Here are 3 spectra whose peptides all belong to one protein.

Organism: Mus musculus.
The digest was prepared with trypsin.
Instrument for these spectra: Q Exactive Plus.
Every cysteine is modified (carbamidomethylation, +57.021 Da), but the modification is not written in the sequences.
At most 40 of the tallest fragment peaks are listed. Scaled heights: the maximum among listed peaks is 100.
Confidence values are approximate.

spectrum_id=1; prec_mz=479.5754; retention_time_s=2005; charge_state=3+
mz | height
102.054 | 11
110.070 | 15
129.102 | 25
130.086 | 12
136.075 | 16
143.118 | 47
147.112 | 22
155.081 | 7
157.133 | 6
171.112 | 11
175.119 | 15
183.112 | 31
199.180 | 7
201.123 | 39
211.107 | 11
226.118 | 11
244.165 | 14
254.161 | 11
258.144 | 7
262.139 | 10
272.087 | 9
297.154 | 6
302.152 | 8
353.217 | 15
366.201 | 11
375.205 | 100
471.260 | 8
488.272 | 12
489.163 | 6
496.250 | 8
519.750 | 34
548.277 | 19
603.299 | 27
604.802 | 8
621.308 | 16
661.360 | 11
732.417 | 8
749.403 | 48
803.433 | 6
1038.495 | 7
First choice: EVGISSDPRPHDK
P(correct): 99%
Fragment ions: {"a1": 102.054, "H immonium": 110.070, "y1-H2O": 129.102, "y1-NH3": 130.086, "int GI-CO": 143.118, "y1": 147.112, "int GI": 171.112, "a2": 201.123, "b2-H2O": 211.107, "int PR": 254.161, "a3": 258.144, "y2": 262.139, "y6-H2O++": 366.201, "y6++": 375.205, "int PRPH": 488.272, "y4": 496.250, "y9++": 519.750, "int PRPHD": 603.299, "y11++": 604.802, "y6": 749.403, "y9": 1038.495}
Probable second peptide in the scan: GPAALGATGSR [z=2] - b2 155.081, y1 175.119, b3 226.118, b4 297.154, y6 548.277, y7 661.360, y9 803.433

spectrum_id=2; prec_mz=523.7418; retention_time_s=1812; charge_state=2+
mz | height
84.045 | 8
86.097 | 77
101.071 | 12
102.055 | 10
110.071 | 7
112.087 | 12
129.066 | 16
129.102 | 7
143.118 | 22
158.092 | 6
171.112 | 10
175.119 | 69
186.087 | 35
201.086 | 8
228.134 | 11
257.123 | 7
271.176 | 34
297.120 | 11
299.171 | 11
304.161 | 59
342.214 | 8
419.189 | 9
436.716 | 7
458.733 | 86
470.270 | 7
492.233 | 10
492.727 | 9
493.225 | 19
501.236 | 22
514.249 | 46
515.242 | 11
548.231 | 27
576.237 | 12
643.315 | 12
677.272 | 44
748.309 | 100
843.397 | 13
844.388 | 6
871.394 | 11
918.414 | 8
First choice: AGGLAEEDER
P(correct): 99%
Fragment ions: {"E-H2O immonium": 84.045, "L/I immonium": 86.097, "a2": 101.071, "E immonium": 102.055, "R-NH3 immonium": 112.087, "b2": 129.066, "int GL-CO": 143.118, "a3": 158.092, "int GL": 171.112, "y1": 175.119, "b3": 186.087, "int AE": 201.086, "int GGL": 228.134, "a4": 271.176, "b4": 299.171, "y2": 304.161, "y3": 419.189, "y4": 548.231, "y5": 677.272, "y6": 748.309, "y8": 918.414}

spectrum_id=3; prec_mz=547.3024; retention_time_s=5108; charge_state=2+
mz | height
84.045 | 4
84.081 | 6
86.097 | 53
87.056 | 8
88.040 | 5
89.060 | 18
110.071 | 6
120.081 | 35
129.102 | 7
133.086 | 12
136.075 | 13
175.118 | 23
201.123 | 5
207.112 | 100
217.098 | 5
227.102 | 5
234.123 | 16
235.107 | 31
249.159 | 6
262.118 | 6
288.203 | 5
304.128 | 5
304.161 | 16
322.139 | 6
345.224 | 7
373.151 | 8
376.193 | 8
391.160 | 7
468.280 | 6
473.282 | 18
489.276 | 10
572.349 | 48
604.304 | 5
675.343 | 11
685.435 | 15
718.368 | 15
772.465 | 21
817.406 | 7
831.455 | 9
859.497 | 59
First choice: SFSSIVQVAR
P(correct): 99%
Fragment ions: {"Q-NH3 immonium": 84.045, "L/I immonium": 86.097, "F immonium": 120.081, "y1": 175.118, "int SI": 201.123, "a2": 207.112, "b2-H2O": 217.098, "b2": 235.107, "b3-H2O": 304.128, "b3": 322.139, "y3": 345.224, "b4-H2O": 391.160, "y4": 473.282, "y5": 572.349, "y6": 685.435, "y7": 772.465, "y8": 859.497}

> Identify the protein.
DNA-binding protein Rfx5 (Rfx5, Q9JL61).

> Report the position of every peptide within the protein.
SFSSIVQVAR (218-227), AGGLAEEDER (247-256), EVGISSDPRPHDK (458-470).

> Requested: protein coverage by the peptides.
That is 33 of 658 residues, so 5%.